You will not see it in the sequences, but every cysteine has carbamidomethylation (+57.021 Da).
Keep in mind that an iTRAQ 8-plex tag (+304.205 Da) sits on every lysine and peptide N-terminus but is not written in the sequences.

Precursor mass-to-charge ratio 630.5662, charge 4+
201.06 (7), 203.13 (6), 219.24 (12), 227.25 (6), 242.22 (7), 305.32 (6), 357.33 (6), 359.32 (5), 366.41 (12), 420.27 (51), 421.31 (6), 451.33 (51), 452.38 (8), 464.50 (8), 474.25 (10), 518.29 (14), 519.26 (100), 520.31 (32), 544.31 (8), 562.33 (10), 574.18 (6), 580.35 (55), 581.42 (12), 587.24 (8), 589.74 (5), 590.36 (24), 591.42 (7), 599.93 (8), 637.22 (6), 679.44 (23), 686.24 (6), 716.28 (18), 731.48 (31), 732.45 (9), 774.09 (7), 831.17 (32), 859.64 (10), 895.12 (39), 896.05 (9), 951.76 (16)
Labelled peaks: 451.33 y1 | 580.35 y2 | 679.44 y3 | 464.50 y5^2+ | 544.31 y6^2+ | 716.28 y9^2+ | 831.17 y11^2+ | 895.12 y12^2+ | 951.76 y13^2+ | 420.27 b1 | 519.26 b2 | 731.48 b4 | 366.41 b4^2+ | 859.64 b5 | 562.33 y2-H2O | 590.36 a3 | 421.31 b1 M+1 | 452.38 y1 M+1 | 520.31 b2 M+1 | 581.42 y2 M+1 | 732.45 b4 M+1
First choice: DVVIQDDDVECTM(ox)VEK
P(correct): 99%
Formula: C91[13C]14H175N25[15N]2O39S2 | Theoretical neutral mass: 2518.2392 Da | Precursor mass error: -1.4 ppm | Matched intensity: 80% | Bond coverage: 11 of 15 | Precursor neutral mass: 2518.236 Da | Residues the ladder does not order: D8-E10, T12-M13

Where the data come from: The sample was sourced from Rattus rattus. The proteins had been digested by trypsin. The spectra come from LTQ Orbitrap Velos, and fragmentation was by CID. Fragment masses are of low resolution, good to about 0.5 m/z.